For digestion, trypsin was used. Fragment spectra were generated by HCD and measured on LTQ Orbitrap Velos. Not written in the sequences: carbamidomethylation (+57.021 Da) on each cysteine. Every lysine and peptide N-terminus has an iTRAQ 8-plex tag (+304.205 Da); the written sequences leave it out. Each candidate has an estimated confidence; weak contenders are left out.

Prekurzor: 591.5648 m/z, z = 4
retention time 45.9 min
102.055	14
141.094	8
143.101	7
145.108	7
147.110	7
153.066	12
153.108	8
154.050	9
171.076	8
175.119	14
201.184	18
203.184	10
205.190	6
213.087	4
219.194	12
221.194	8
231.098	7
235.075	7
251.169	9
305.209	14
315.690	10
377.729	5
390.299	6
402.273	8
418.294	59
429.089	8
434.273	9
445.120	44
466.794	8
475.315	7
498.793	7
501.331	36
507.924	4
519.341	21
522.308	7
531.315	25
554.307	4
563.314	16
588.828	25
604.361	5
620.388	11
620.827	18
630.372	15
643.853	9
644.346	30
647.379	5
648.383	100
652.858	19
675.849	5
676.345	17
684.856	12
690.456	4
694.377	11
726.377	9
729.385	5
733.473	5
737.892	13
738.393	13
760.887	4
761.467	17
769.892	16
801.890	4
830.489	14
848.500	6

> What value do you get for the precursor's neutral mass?
That works out to 2362.230 Da: (m/z − 1.00728) × 4.

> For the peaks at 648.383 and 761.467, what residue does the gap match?
Gap 113.084: leucine or isoleucine (L/I), residue mass 113.084.

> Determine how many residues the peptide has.
The peptide has 14 residues.

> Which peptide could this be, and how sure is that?
LTELSM[+15.9949]QDEELM[+15.9949]KR (prob. 99%)

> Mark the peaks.
b3 648.383, b1 418.294, b2-H2O 501.331, y7-CH4SO²⁺ 588.828, y6-CH4SO²⁺ 531.315, b2 519.341, y8-CH4SO²⁺ 652.858, y7²⁺ 620.827, b4 761.467, y8-NH3²⁺ 676.345, y6²⁺ 563.314, y10-CH4SO²⁺ 769.892, b3-H2O 630.372, imm. E 102.055, b5-H2O 830.489, intact tag 305.209, y1 175.119, y8²⁺ 684.856, a3 620.388, y4²⁺ 434.273, y4-CH4SO²⁺ 402.273, y5-CH4SO²⁺ 466.794, internal TE 231.098, internal SM[+15.9949] 235.075, y5²⁺ 498.793, a1 390.299, b5 848.500, y8-H2O²⁺ 675.849, y3²⁺ 377.729, a4 733.473, y6-H2O²⁺ 554.307, internal TE-H2O 213.087, y10²⁺ 801.890, y3-CH4SO 690.456

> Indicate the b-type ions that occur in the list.
b1, b2, b3, b4 and b5.

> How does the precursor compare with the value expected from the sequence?
The expected m/z is 591.5656, making the error -1.4 ppm.